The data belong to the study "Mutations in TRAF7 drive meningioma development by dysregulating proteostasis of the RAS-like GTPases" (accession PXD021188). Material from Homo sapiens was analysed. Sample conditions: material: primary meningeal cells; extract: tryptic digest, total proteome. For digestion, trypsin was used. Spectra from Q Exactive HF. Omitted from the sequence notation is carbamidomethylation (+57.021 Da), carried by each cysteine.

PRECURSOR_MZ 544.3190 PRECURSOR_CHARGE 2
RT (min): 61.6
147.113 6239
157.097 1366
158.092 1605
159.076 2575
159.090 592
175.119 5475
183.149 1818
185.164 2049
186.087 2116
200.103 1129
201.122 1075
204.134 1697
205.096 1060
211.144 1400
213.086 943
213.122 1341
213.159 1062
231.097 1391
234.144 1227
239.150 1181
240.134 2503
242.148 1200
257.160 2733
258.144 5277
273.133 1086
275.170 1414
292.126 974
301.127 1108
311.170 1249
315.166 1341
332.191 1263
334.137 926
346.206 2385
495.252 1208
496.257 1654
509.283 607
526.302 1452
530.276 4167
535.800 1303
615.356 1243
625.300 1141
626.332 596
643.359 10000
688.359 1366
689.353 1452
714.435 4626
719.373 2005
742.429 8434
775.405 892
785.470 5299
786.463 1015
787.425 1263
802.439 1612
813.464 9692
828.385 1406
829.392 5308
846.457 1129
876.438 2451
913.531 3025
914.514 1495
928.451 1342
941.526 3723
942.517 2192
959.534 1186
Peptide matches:
1. RMLELVAQK, probability 0.99
Modified residues: none | Molecular formula: C47H86N14O13S | Theoretical neutral mass: 1086.6219 Da | Share of listed intensity explained: 49% | Bond coverage: 5 of 8 | Source protein: UBX domain-containing protein 1 (UBXN1, Q04323) | Residues: 97-105 | Organism: Homo sapiens
Identified fragments: b5 at 643.359; b7 at 813.464; b6 at 742.429; y1 at 147.113; a7 at 785.470; y2-NH3 at 258.144; a6 at 714.435; b4 at 530.276; b8 at 941.526; a8 at 913.531; y2-H2O at 257.160; y3 at 346.206; y8-NH3 at 914.514; y2 at 275.170; precursor-NH3^2 at 535.800; b5-NH3 at 626.332